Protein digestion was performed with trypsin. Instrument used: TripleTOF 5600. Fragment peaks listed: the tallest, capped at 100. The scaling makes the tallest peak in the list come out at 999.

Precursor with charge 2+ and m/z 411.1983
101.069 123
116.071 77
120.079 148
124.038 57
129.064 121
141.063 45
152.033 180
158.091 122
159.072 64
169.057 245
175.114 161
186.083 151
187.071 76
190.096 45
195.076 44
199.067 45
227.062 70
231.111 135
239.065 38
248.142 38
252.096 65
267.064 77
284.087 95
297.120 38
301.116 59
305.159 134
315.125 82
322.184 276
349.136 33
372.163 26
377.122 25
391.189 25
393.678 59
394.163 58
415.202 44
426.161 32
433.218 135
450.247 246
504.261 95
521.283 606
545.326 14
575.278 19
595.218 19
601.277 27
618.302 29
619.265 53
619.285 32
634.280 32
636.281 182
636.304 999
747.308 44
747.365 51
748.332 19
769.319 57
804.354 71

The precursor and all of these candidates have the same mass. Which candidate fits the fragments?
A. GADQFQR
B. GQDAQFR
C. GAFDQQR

B
Counting the matched b and y ions gives 2 for A, 5 for B and 1 for C.

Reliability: 0.98
Identified fragments: {"322.184": "y2", "450.247": "y3", "521.283": "y4", "636.304": "y5", "301.116": "b3", "305.159": "y2-NH3", "433.218": "y3-NH3", "504.261": "y4-NH3", "618.302": "y5-H2O", "619.285": "y5-NH3", "169.057": "b2-NH3", "284.087": "b3-NH3", "158.091": "a2", "187.071": "int(DA)", "101.069": "imm(Q)", "120.079": "imm(F)"}